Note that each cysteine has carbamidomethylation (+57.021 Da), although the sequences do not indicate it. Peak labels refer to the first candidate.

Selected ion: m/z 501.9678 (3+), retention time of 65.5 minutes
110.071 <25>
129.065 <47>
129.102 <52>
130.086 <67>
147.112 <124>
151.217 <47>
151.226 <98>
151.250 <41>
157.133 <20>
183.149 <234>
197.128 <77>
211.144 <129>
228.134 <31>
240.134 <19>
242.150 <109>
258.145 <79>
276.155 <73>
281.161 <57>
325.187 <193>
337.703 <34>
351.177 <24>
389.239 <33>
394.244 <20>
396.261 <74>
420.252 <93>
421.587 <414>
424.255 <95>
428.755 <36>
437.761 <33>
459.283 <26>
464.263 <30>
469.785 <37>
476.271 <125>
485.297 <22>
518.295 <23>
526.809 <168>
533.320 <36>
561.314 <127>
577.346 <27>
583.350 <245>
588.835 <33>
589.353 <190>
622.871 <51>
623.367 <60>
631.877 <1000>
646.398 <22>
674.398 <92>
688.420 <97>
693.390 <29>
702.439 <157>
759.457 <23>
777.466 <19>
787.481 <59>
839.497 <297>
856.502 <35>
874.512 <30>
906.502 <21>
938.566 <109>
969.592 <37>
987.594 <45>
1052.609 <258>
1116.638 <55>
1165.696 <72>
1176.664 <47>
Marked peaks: 110.071 -> imm H; 129.065 -> b2; 129.102 -> y1-H2O; 130.086 -> y1-NH3; 147.112 -> y1; 183.149 -> internal LP-CO; 211.144 -> internal LP; 228.134 -> internal LN; 242.150 -> b3; 258.145 -> y2-H2O; 276.155 -> y2; 325.187 -> internal PLN; 351.177 -> internal NVH; 389.239 -> y3; 420.252 -> y7^2; 421.587 -> y11^3; 424.255 -> internal PLNV; 459.283 -> y12^3; 464.263 -> internal LNVH; 469.785 -> y8^2; 476.271 -> y4; 518.295 -> y9-NH3^2; 526.809 -> y9^2; 561.314 -> internal PLNVH; 583.350 -> y10^2; 589.353 -> y5; 622.871 -> y11-H2O^2; 623.367 -> y11-NH3^2; 631.877 -> y11^2; 674.398 -> internal PLNVHI; 688.420 -> y12^2; 702.439 -> y6; 839.497 -> y7; 938.566 -> y8; 1052.609 -> y9; 1165.696 -> y10
Top hit: GALPLNVHILSLEK
Probability correct: 0.99
Could also be: none in contention
Modifications: none
Molecular formula: C69H118N18O19
Explained intensity: 82%
Backbone bonds with an ion: 12 of 13

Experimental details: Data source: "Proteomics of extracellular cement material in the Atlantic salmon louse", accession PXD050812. The sample was sourced from Lepeophtheirus salmonis. Sample details: material: cement (egg string material); time: adult female; extract: SDS-PAGE gel band at 100 kDa. Protein digestion was performed with trypsin. Which instrument and fragmentation? Orbitrap Eclipse and HCD.